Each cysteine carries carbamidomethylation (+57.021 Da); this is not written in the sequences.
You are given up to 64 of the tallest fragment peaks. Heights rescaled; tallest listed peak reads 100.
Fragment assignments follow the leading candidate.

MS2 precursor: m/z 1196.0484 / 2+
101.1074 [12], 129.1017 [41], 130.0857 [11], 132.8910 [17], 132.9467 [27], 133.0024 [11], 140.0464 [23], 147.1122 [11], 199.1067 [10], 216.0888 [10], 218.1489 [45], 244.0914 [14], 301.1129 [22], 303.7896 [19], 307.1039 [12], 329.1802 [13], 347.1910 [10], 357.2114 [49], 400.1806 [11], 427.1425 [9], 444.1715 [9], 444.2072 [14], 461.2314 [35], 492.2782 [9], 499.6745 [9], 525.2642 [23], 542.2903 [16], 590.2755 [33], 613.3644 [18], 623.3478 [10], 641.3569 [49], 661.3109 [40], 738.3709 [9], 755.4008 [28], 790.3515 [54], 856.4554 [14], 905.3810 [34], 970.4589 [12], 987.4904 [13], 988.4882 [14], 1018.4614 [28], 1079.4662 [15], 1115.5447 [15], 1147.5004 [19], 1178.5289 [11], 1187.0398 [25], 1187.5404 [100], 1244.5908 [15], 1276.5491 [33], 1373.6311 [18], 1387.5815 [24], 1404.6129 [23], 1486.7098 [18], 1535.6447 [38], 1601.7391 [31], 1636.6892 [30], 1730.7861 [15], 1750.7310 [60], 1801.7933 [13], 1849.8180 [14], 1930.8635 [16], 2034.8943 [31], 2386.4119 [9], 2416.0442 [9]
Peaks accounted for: 1187.5404 is parent-NH3++ | 1750.7310 is y15 | 790.3515 is y7 | 357.2114 is b3 | 641.3569 is b6 | 218.1489 is y2 | 129.1017 is y1-H2O | 661.3109 is y6 | 1535.6447 is y13 | 461.2314 is y4 | 905.3810 is y8 | 590.2755 is y5 | 1276.5491 is y11 | 2034.8943 is y18 | 1601.7391 is b14 | 1636.6892 is y14 | 1018.4614 is y9 | 755.4008 is b7 | 1187.0398 is parent-H2O++ | 1387.5815 is y12-NH3 | 525.2642 is b5-NH3 | 1404.6129 is y12 | 301.1129 is int(DGQ) | 1147.5004 is y10 | 1373.6311 is b12 | 613.3644 is a6 | 1486.7098 is b13 | 1930.8635 is b17 | 542.2903 is b5 | 1244.5908 is b11 | 1730.7861 is b15 | 1115.5447 is b10 | 1849.8180 is y16 | 444.2072 is y4-NH3 | 244.0914 is int(EN) | 856.4554 is b8 | 988.4882 is b9 isotope | 329.1802 is y3-H2O | 987.4904 is b9 | 970.4589 is b9-NH3 | 101.1074 is a1 | 130.0857 is y1-NH3 | 400.1806 is int(DGQV) | 147.1122 is y1 | 347.1910 is y3 | 623.3478 is b6-H2O | 738.3709 is b7-NH3 | 444.1715 is int(EAEN)
Top hit: KLDGQVNTMQEELDEAENEAK (99%)
Mods: none
Formula: C97H159N27O41S
Monoisotopic mass: 2390.0907 Da
Precursor error: -3.6 ppm
Share of listed intensity explained: 85%
Cleavages seen: 17 of 20
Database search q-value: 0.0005
Order taken from the database: K1-D3, G4-Q5

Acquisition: This sample is of Actinia fragacea origin. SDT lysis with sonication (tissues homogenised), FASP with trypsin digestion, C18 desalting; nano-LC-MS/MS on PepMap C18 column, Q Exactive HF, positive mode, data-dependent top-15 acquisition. Sample details: extract: SDT buffer protein extract, trypsin digest. Peptides were generated by digestion with trypsin. Fragmentation by HCD; spectra measured on Q Exactive HF.